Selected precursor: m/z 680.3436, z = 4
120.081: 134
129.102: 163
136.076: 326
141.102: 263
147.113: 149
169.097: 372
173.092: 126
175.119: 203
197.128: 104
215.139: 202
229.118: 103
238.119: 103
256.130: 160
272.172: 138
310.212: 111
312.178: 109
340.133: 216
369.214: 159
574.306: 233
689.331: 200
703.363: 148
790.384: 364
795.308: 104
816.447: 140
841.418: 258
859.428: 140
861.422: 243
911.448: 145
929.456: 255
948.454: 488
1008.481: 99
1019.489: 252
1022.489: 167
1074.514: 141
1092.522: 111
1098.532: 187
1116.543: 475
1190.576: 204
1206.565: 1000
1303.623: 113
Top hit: RPPPGHAESYNPPPEYLLDAQELK
Reliability: very likely, 90%
PTMs: none
Molecular formula: C123H184N32O38
Calculated monoisotopic mass: 2717.3449 Da
Mass error: +0.1 ppm
Matched intensity: 33%
Backbone bonds with an ion: 7 of 23
From protein: Ribosome biogenesis protein BOP1 homolog (LOC118267906, A0A9R0ETG4)
Organism: Spodoptera frugiperda
Measured neutral mass: 2717.345 Da
Marked peaks: 129.102 (y1-H2O), 136.076 (immonium Y), 147.113 (y1), 703.363 (y6), 816.447 (y7), 911.448 (b9-H2O), 929.456 (b9), 1074.514 (b10-H2O), 1092.522 (b10), 1098.532 (y19-H2O++), 1206.565 (b11), 1303.623 (b12)

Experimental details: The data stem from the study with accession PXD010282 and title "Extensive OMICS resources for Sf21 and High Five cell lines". Organisms in this study: Spodoptera frugiperda and Trichoplusia ni. Experimental condition: strain: Sf21; material: cells; extract: tryptic peptides, high pH reversed-phase prefractionated; method: MaxQuant Andromeda peak list, HCD FTMS. Proteolytic enzyme: trypsin. Peaks come from MaxQuant's processed lists, in which most multiply charged fragments are given as 1+.